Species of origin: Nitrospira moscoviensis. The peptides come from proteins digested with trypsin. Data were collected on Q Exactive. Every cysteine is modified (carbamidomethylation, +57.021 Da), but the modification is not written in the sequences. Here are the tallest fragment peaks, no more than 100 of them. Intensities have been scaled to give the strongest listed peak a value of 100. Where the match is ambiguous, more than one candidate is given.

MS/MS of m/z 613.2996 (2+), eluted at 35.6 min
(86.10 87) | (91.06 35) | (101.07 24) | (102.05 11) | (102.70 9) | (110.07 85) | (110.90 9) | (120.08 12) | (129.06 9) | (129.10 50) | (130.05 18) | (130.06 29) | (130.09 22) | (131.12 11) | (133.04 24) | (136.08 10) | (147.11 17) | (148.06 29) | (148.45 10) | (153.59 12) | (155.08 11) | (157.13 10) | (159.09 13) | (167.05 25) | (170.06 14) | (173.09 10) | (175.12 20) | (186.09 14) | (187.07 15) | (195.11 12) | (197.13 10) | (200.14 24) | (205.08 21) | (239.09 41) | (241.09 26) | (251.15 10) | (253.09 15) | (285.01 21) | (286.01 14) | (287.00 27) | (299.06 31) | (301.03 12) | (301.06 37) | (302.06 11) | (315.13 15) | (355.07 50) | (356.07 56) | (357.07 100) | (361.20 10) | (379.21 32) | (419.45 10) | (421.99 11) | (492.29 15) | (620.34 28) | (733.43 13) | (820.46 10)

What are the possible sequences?
LQHIQLCQGE
Estimated confidence: 99%
Competing matches: n/a

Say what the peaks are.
{"86.10": "L/I immonium", "101.07": "Q immonium", "102.05": "E immonium", "110.07": "H immonium", "130.05": "y1-H2O", "133.04": "C(cam) immonium", "148.06": "y1", "187.07": "y2-H2O", "205.08": "y2", "315.13": "y3-H2O", "361.20": "b3-H2O", "379.21": "b3", "492.29": "b4", "620.34": "b5", "733.43": "b6"}

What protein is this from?
Uncharacterized protein (NITMOv2_1154, A0A0K2G9G9), residues 355 to 364.

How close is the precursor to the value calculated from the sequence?
Theoretical m/z 613.3033; mass error -6.1 ppm.

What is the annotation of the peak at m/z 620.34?
The ion b5 gives the peak at m/z 620.34; it corresponds to the first 5 residues (LQHIQ), charge 1+.

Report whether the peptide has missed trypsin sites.
No missed sites.